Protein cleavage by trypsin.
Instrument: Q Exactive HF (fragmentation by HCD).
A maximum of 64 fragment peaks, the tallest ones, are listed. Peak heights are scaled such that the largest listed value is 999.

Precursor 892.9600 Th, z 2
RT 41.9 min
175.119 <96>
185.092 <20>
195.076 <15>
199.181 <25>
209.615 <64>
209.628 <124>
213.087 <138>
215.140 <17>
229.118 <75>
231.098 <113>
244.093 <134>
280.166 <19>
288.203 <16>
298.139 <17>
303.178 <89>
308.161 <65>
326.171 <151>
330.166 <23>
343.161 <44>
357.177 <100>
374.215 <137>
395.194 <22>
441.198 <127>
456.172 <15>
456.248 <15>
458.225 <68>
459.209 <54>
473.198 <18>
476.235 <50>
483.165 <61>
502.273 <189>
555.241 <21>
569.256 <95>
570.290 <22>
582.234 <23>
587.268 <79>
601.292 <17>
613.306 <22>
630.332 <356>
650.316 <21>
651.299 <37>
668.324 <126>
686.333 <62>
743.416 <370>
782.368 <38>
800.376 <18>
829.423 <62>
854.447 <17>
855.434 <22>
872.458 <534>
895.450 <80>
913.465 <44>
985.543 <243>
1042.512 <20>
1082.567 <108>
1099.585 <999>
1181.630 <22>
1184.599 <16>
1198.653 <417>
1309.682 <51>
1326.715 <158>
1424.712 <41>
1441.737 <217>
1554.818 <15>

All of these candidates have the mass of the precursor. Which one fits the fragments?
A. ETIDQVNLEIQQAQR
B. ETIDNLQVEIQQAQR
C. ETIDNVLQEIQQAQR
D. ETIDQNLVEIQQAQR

The answer is A.

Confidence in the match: near certain, 99%
Peak annotations: 175.119 -> y1 | 213.087 -> b2-18 | 215.140 -> internal TI | 229.118 -> internal ID | 231.098 -> b2 | 244.093 -> internal DQ | 303.178 -> y2 | 326.171 -> b3-18 | 330.166 -> internal TID | 343.161 -> internal DQV | 357.177 -> internal IDQ | 374.215 -> y3 | 441.198 -> b4-18 | 456.248 -> internal IDQV | 458.225 -> internal TIDQ | 459.209 -> b4 | 502.273 -> y4 | 569.256 -> b5-18 | 587.268 -> b5 | 613.306 -> y5-17 | 630.332 -> y5 | 668.324 -> b6-18 | 686.333 -> b6 | 743.416 -> y6 | 782.368 -> b7-18 | 800.376 -> b7 | 854.447 -> y7-18 | 855.434 -> y7-17 | 872.458 -> y7 | 895.450 -> b8-18 | 913.465 -> b8 | 985.543 -> y8 | 1042.512 -> b9 | 1082.567 -> y9-17 | 1099.585 -> y9 | 1181.630 -> y10-17 | 1198.653 -> y10 | 1309.682 -> y11-17 | 1326.715 -> y11 | 1424.712 -> y12-17 | 1441.737 -> y12 | 1554.818 -> y13